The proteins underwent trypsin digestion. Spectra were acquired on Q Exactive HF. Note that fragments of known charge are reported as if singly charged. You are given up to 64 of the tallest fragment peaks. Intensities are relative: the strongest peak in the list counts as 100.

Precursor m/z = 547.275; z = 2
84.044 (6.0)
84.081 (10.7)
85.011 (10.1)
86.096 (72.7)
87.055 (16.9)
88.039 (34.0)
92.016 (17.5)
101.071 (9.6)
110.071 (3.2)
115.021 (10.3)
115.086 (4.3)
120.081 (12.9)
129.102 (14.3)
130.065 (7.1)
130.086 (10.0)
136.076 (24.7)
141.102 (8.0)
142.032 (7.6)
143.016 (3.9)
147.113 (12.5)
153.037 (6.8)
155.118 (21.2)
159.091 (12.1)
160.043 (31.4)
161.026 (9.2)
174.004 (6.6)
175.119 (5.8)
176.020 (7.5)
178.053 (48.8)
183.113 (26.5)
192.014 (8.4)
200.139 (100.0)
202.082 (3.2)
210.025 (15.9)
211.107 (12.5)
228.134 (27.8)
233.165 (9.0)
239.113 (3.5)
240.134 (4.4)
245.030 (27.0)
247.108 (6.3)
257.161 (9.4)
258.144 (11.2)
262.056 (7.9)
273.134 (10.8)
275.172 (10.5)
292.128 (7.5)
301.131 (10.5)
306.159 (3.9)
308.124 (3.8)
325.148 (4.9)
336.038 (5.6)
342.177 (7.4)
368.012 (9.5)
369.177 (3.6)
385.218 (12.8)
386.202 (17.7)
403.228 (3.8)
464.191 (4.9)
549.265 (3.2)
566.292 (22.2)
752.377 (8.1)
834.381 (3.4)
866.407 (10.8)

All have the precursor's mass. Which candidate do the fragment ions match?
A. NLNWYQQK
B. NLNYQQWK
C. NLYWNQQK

A, peptide NLNWYQQK.

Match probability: 99%
Fragment annotation: 200.14 -> a2, 86.10 -> imm(L/I), 228.13 -> b2, 136.08 -> imm(Y), 566.29 -> y4, 386.20 -> y3-NH3, 87.06 -> a1, 129.10 -> y1-H2O, 385.22 -> y3-H2O, 147.11 -> y1, 211.11 -> b2-NH3, 159.09 -> imm(W), 258.14 -> y2-NH3, 866.41 -> y6, 273.13 -> int. NW-CO, 84.08 -> imm(K-NH3), 301.13 -> int. NW, 275.17 -> y2, 130.09 -> y1-NH3, 101.07 -> imm(Q), 257.16 -> y2-H2O, 752.38 -> y5, 292.13 -> int. YQ, 342.18 -> b3, 84.04 -> imm(Q-NH3), 464.19 -> int. NWY, 325.15 -> b3-NH3, 403.23 -> y3, 549.27 -> y4-NH3